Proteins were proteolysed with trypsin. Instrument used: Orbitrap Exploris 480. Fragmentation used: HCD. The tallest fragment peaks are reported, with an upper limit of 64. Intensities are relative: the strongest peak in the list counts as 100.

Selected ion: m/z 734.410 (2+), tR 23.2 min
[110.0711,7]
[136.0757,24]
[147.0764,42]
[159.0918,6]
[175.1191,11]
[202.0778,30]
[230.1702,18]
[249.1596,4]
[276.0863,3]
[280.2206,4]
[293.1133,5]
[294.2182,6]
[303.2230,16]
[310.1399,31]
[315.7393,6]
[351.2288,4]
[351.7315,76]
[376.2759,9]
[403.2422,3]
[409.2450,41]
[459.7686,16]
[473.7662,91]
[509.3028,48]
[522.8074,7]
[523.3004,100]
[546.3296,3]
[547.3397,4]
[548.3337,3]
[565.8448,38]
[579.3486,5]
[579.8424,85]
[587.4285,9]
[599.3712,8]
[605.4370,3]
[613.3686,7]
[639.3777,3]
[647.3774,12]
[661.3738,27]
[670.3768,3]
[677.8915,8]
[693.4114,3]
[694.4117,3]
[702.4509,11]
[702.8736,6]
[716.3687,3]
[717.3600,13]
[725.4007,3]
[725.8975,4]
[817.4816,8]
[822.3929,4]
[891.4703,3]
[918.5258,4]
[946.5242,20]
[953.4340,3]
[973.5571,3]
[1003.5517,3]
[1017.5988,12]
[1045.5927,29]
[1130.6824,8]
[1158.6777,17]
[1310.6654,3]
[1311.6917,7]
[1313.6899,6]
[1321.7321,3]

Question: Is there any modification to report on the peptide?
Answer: Yes - a TMT 6/10/11-plex tag on the N-terminus, a TMT 6/10/11-plex tag on K1 and deamidation on N2.

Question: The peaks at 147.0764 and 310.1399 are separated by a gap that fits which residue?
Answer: Here the gap is 163.0635, a match for tyrosine (Y) with its residue mass of 163.0633.

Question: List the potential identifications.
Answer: [TMT6plex]-K[TMT6plex]N[Deamidated]DEVIYQ, confident

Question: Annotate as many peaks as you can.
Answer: 136.08 -> Imm-Y; 147.08 -> y1+; 230.17 -> cleaved tag; 293.11 -> y2-NH3+; 310.14 -> y2+; 473.77 -> b4++; 523.30 -> b5++; 579.84 -> b6++; 587.43 -> b1+; 661.37 -> b7++; 702.45 -> b2+; 725.40 -> precursor-H2O++; 725.90 -> precursor-NH3++; 817.48 -> b3+; 918.53 -> a4+; 946.52 -> b4+; 1017.60 -> a5+; 1045.59 -> b5+; 1130.68 -> a6+; 1158.68 -> b6+; 1321.73 -> b7+

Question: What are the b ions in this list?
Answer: b1, b2, b3, b4, b5, b6 and b7.

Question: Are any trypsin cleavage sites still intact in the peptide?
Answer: Yes; the enzyme missed 1, after K1.

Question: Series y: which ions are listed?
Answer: y1 and y2.